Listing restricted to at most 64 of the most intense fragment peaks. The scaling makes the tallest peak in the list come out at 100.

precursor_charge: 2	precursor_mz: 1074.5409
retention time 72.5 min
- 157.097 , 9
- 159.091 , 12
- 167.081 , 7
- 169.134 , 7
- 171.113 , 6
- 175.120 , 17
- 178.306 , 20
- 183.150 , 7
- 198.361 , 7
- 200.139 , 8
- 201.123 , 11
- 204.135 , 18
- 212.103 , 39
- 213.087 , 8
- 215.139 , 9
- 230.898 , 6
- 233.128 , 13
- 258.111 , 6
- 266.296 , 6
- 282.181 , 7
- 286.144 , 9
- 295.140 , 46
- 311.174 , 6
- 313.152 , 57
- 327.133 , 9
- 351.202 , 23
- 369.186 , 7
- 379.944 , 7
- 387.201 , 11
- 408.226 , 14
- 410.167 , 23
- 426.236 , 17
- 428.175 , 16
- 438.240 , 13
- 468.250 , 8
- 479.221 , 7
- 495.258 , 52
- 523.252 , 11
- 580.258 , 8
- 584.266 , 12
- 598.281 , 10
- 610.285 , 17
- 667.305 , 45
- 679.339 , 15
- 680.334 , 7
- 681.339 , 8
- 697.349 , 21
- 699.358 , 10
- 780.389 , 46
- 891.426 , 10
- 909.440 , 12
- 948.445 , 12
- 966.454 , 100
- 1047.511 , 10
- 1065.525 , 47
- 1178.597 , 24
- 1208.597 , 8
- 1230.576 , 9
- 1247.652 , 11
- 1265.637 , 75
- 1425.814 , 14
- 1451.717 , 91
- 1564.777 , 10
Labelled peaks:
ion	m/z
y2 +GK	204.135
y3 +F	351.202
y4 +S	438.240
y5 +G	495.258
y6 +D	610.285
y7 +G	667.305
y8 +L	780.389
y9 +E	909.440
y10 +G	966.454
y11 +V	1065.525
y12 +L	1178.597
y13 +S	1265.637
y14 +W	1451.717
y15 +I	1564.777
b2 +GV	157.097
b6	584.266
b7 +I	697.349
y9-H2O	891.426
y10-H2O	948.445
y11-H2O	1047.511
b7-H2O	679.339
b7-NH3	680.334
internal LG	171.113
internal SL	201.123
internal PN	212.103
internal DP	213.087
internal TI	215.139
internal PNT-H2O	295.140
internal PNT	313.152
internal IWS	387.201
internal PNTI	426.236
internal DPNT	428.175
W immonium	159.091
Top hit: GVDPNTIWSLVGELGDGSFGK
Confidence in the match: 99%
Also possible: n/a
Modified residues: none
Chemical formula: C96H146N24O32
Theoretical neutral mass: 2147.0535 Da
Error: +6.4 ppm
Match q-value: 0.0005
Neutral mass: 2147.067 Da
Order not fixed by the main ion series: G1-V2, D3-T6, G20-K21

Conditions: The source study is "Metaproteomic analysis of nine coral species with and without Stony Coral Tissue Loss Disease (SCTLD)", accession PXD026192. Experimental condition: organism: Pseudodiploria clivosa; material: coral nubbin (tissue with skeleton). Proteins were subjected to digestion with trypsin. Acquisition was done on Orbitrap Fusion Lumos.